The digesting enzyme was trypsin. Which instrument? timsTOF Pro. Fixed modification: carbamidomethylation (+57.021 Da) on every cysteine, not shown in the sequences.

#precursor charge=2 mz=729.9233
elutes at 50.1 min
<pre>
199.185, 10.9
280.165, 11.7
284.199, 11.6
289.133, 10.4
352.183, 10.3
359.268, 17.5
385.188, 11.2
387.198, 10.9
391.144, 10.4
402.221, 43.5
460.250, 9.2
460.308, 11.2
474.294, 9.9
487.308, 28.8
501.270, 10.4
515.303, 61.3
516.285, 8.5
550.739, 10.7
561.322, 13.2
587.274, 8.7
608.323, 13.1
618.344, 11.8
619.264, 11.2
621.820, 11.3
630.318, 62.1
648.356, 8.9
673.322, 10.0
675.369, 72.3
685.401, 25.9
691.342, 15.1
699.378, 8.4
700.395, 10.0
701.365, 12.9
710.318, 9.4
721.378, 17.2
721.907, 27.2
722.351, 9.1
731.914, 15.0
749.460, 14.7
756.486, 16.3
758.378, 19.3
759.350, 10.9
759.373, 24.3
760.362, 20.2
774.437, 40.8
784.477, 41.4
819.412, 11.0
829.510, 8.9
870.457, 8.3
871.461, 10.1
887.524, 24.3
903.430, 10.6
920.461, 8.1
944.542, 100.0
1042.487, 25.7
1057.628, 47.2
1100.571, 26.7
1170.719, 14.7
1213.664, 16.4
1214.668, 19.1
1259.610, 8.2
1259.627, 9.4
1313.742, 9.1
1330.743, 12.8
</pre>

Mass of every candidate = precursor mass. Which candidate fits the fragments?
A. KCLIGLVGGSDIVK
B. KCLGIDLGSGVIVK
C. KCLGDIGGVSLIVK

Selected: A, KCLIGLVGGSDIVK. Ion types: b and y; matched: 18 for A, 9 for B and 8 for C.

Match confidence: confident
Assignments:
359.268  y3
474.294  y4
561.322  y5
618.344  y6
675.369  y7
774.437  y8
887.524  y9
944.542  y10
1057.628  y11
1170.719  y12
1330.743  y13
289.133  b2
402.221  b3
515.303  b4
685.401  b6
784.477  b7
1100.571  b11
1213.664  b12
385.188  b3-NH3
648.356  b13-NH3 2+
487.308  a4
756.486  a7
284.199  internal LIG
1214.668  b12 iso1